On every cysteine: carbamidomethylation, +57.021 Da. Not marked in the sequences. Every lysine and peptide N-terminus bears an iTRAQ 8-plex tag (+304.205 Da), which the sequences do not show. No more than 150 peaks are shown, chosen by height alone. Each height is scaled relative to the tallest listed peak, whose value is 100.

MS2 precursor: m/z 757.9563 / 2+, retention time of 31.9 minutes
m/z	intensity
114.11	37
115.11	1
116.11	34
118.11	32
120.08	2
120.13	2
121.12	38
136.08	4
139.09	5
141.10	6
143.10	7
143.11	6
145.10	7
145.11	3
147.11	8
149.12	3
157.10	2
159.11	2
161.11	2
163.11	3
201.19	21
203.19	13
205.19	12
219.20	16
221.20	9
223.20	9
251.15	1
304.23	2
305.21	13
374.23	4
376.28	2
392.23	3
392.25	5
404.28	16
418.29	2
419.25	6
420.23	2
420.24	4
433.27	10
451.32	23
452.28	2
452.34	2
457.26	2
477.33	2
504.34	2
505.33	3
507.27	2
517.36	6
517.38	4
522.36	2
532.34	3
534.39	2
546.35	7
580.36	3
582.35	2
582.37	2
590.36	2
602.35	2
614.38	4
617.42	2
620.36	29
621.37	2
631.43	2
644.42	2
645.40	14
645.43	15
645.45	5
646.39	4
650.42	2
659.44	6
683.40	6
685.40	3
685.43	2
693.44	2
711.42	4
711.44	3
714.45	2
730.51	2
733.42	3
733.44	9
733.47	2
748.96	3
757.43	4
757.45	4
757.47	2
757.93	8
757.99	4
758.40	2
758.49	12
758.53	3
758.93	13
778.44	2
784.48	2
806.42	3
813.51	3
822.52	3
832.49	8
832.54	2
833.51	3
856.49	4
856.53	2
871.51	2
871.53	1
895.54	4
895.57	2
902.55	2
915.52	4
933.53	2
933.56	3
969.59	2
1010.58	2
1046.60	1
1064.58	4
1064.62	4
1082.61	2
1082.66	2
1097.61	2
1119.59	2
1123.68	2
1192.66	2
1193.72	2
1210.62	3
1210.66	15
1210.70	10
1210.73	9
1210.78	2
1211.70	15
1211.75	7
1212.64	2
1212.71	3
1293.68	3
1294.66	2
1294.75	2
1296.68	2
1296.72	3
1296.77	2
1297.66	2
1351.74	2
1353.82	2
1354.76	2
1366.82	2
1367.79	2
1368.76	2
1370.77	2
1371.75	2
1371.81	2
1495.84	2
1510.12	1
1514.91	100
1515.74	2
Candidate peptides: {"SLDLVTMK": "very strong"}
Mods: only the fixed ones
Error: -1.2 ppm
Neutral mass: 1513.898 Da
Fragment annotation: 1514.91: parent | 114.11: reporter | 116.11: reporter | 118.11: reporter | 620.36: b3 | 451.32: y1 | 305.21: tag ion | 733.44: b4 | 832.49: b5 | 683.40: y3 | 392.25: b1 | 1064.58: b7 | 933.56: b6 | 748.96: parent-H2O++ | 505.33: b2 | 602.35: b3-H2O | 895.57: y5 | 1010.58: y6 | 1123.68: y7 | 477.33: a2 | 1046.60: b7-H2O | 115.11: reporter

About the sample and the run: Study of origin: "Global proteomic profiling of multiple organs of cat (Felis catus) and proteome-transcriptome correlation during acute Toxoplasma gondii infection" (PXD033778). Organism(s): Felis catus. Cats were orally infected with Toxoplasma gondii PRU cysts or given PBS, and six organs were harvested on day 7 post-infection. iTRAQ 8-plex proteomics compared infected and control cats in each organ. Sample conditions: time: 7 days post-infection. Enzyme used for proteolysis: trypsin. MS instrument: TripleTOF 5600.